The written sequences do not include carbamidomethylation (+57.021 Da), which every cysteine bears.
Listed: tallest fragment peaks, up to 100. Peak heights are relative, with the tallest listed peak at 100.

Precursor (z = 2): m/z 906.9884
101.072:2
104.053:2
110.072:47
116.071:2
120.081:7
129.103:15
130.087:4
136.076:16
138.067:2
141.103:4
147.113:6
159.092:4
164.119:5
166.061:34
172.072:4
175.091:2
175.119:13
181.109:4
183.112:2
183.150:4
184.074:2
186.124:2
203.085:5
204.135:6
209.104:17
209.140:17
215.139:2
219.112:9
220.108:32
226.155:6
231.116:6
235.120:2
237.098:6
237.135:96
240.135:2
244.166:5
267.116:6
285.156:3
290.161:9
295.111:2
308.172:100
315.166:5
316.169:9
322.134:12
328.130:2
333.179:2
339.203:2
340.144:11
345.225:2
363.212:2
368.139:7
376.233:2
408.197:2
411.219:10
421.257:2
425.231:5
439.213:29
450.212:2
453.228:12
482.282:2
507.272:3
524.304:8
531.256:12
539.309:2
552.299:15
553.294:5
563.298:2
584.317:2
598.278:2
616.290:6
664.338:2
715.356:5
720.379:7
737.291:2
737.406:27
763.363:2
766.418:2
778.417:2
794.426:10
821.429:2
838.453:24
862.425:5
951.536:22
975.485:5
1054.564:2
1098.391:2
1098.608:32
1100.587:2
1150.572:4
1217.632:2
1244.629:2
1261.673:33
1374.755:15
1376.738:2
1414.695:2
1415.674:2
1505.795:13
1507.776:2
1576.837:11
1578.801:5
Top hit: VHAMLYFITPTGHGLR (confidence 0.90)
Formula: C84H129N23O20S; Explained intensity: 68%; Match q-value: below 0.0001; Protein's organism: Neurospora crassa; Neutral mass: 1811.962 Da
Identified fragments: M immonium (104.053), H immonium (110.072), F immonium (120.081), Y immonium (136.076), AM-28 internal (175.091), y1 (175.119), HA-28 internal (181.109), AM internal (203.085), HA internal (209.104), a2 (209.140), IT internal (215.139), b2 (237.135), b3-18 (290.161), b3 (308.172), AML internal (316.169), HAM internal (340.144), y3 (345.225), MLY internal (408.197), y8-17^2 (411.219), b4 (439.213), PTGHG internal (450.212), HAML internal (453.228), y4 (482.282), a5 (524.304), y5 (539.309), b5 (552.299), PTGHGL internal (563.298), b6 (715.356), y7-17 (720.379), y7 (737.406), y8-17 (821.429), y8 (838.453), b7 (862.425), y9 (951.536), y10 (1098.608), y11 (1261.673), y12 (1374.755), y13 (1505.795), y14 (1576.837)

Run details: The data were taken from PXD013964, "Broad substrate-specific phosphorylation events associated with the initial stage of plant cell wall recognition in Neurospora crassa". The sample was sourced from Neurospora crassa. Sample conditions: strain: FGSC 2489; genotype: wild type; medium: Vogel's salts, pre-grown on 2% sucrose; treatment: D-galacturonic acid + L-rhamnose; dose: 1 mM each; time: 2 minute. The peptides come from proteins digested with trypsin. Measured on Q Exactive.